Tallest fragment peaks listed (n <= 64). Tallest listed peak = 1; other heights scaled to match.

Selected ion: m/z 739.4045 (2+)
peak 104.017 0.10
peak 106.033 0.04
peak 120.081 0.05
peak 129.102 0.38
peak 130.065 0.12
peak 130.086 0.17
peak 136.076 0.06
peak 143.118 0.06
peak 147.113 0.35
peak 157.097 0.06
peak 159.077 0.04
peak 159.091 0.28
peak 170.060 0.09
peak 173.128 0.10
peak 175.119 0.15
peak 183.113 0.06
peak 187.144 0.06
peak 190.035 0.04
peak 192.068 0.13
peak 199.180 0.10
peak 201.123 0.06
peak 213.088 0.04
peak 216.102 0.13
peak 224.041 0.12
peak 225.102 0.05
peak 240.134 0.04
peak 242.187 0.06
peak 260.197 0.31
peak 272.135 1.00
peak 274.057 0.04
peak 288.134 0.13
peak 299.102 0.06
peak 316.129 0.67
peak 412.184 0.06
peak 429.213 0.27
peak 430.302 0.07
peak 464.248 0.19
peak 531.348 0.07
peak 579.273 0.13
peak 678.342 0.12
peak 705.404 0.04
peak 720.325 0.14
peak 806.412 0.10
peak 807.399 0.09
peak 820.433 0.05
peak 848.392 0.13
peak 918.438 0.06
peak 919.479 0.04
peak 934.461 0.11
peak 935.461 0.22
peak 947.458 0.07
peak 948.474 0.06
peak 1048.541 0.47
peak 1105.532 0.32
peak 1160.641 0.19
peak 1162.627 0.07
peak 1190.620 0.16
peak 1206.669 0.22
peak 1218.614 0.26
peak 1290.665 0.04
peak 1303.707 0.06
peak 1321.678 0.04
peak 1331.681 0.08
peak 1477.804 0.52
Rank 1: RN(+0.98)GLYDQVTGILK
Confidence: 99%
Modified residues: deamidation on N2
Calculated monoisotopic mass: 1476.7936 Da
Precursor mass error: +0.5 ppm
Intensity explained: 47%
Bonds covered: 9 of 12
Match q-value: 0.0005
Taxon: Bacillus subtilis
Residues the ladder does not order: G3-D6
Peak assignments:
* 147.113 = y1 +K
* 260.197 = y2 +L
* 430.302 = y4 +GI
* 531.348 = y5 +T
* 1206.669 = y11
* 1321.678 = y12 +N(+0.98)
* 272.135 = b2 +RN(+0.98)
* 720.325 = b6
* 848.392 = b7 +Q
* 947.458 = b8 +V
* 1105.532 = b10 +TG
* 1218.614 = b11 +I
* 1331.681 = b12 +L
* 129.102 = y1-H2O
* 130.086 = y1-NH3
* 242.187 = y2-H2O
* 1303.707 = y12-H2O
* 1190.620 = a11
* 1477.804 = p
* 136.076 = immonium Y

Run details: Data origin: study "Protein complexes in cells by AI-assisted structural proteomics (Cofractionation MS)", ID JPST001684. In terms of species, the sample is from Bacillus subtilis subsp. subtilis str. 168. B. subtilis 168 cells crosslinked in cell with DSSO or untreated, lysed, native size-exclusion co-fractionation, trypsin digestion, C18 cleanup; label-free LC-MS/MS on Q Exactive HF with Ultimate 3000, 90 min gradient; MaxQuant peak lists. Experimental condition: strain: 168. The enzyme used for digestion was trypsin.